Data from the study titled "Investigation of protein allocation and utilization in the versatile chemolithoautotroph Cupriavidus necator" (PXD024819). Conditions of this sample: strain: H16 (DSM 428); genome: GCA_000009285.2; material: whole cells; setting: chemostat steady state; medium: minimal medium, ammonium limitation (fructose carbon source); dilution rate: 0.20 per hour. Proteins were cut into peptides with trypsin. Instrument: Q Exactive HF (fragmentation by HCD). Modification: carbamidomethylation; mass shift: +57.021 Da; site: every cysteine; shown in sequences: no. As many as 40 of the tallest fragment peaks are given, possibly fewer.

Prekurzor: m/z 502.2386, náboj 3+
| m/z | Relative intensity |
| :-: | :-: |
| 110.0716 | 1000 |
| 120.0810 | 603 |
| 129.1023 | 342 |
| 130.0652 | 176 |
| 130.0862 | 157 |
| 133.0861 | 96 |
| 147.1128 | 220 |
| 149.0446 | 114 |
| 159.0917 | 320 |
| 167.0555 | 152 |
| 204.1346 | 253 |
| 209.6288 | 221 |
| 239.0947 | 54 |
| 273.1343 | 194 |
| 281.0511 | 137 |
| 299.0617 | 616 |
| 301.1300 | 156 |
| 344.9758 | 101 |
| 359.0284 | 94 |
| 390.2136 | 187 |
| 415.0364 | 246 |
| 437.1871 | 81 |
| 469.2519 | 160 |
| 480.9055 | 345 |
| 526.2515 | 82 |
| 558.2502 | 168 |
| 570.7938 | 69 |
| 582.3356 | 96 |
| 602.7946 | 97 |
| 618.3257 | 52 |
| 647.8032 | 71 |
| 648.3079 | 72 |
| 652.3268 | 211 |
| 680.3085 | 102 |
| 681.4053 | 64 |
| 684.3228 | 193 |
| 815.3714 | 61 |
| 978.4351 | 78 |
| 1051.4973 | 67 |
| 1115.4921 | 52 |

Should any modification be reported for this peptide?
Yes. The peptide carries the following: oxidation on M6.

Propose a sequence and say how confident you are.
HYGRPM[Oxidation]DIEWGK (prob. 0.99)

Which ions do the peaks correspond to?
{"immonium H": 110.0716, "y1-H2O": 129.1023, "y1-NH3": 130.0862, "y1": 147.1128, "immonium W": 159.0917, "y2": 204.1346, "a2": 273.1343, "b2": 301.1300, "y3": 390.2136, "b7^2": 437.1871, "p-CH4SO^3": 480.9055, "b9^2": 558.2502, "y10-CH4SO^2": 570.7938, "y10^2": 602.7946, "y11-CH4SO^2": 652.3268, "y11^2": 684.3228, "b9-CH4SO": 1051.4973, "b9": 1115.4921}

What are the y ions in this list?
y1, y2, y3, y10 and y11.

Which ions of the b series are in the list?
b2, b7 and b9.

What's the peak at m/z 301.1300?
The m/z 301.1300 peak is b2, meaning the first 2 residues (HY), charge 1+.

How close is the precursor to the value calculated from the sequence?
Against the calculated m/z of 502.2382, the error is +0.7 ppm.